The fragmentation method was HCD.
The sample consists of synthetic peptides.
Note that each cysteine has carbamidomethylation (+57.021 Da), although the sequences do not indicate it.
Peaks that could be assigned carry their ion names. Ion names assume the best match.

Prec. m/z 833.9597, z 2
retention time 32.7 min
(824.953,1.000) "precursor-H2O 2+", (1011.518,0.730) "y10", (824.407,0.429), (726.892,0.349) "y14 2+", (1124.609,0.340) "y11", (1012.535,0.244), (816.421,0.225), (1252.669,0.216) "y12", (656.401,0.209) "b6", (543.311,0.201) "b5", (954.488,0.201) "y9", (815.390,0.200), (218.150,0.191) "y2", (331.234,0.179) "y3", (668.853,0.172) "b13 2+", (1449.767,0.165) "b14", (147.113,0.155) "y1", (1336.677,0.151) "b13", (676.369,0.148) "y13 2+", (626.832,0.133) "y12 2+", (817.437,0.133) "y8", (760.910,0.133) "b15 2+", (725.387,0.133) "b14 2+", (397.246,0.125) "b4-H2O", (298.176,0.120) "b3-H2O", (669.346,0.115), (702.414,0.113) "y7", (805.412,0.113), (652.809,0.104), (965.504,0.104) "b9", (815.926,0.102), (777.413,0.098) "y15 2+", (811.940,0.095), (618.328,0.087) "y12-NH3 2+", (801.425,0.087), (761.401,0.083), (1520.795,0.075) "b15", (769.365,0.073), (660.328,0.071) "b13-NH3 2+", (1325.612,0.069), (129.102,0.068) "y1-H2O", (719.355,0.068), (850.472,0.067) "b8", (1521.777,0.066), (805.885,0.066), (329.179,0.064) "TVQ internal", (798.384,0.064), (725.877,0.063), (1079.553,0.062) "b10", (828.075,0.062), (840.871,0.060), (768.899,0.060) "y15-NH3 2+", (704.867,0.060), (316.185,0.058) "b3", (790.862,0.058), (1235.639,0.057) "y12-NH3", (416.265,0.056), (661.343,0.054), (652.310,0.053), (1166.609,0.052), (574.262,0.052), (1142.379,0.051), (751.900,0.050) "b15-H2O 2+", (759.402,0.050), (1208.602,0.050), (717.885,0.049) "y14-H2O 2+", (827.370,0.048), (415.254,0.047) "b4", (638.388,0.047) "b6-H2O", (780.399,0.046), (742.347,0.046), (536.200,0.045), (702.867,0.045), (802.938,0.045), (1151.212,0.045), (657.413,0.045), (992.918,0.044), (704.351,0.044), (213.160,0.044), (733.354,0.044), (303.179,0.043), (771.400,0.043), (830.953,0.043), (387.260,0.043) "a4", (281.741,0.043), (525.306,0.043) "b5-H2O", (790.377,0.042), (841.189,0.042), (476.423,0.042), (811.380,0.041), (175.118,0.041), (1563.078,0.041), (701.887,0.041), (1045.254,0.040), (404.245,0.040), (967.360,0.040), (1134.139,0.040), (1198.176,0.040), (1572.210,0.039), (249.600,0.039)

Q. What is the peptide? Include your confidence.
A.
#1 LTTVQIGHDNSGLLAK | 99%

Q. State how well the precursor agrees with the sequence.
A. The calculated m/z equals 833.9598; accordingly, the error equals -0.1 ppm.

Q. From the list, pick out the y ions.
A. y1, y2, y3, y7, y8, y9, y10, y11, y12, y13, y14 and y15.

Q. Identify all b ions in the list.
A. b3, b4, b5, b6, b8, b9, b10, b13, b14 and b15.